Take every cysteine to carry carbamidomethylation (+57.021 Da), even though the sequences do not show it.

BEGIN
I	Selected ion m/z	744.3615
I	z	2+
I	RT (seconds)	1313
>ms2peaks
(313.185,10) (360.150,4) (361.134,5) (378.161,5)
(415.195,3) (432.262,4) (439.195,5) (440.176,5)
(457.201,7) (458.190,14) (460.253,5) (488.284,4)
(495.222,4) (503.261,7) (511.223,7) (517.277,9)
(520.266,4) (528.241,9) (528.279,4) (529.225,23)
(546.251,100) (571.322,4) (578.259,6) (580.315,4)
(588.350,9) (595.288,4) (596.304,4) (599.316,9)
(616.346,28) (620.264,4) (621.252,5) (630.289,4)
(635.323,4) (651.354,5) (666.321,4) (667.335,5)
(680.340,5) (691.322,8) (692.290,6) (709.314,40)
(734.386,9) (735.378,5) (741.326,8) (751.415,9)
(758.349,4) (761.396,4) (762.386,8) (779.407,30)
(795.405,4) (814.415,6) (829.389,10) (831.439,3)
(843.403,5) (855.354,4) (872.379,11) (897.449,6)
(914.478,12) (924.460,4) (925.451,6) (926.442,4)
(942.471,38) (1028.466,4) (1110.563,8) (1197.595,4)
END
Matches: {"LAQFGVYYPASSNA": "99%"}
Modifications: none | Molecular formula: C69H98N16O21 | Calculated monoisotopic mass: 1486.7092 Da | Precursor mass error: -0.5 ppm | Share of listed intensity explained: 70% | Protein's organism: Pichia kluyveri
Assignments: 546.251 y6, 709.314 y7, 942.471 b8, 779.407 b7, 616.346 b6, 529.225 y6-NH3, 914.478 a8, 872.379 y8, 313.185 b3, 588.350 a6, 599.316 b6-NH3, 517.277 b5, 751.415 a7, 528.241 y6-H2O, 762.386 b7-NH3, 1110.563 b10, 457.201 internal PASSN, 925.451 b8-NH3, 692.290 y7-NH3, 460.253 b4, 361.134 y4-NH3, 378.161 y4, 924.460 b8-H2O, 761.396 b7-H2O, 855.354 y8-NH3, 360.150 y4-H2O, 1028.466 y10, 495.222 internal YYPA, 1197.595 b11, 432.262 a4

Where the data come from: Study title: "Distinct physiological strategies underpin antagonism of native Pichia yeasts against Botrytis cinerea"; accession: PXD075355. The study covers Pichia kudriavzevii and Pichia kluyveri. Sample details: material: cells from culture; treatment: mono-culture. The protein sample was treated with trypsin for digestion. The instrument was timsTOF Pro.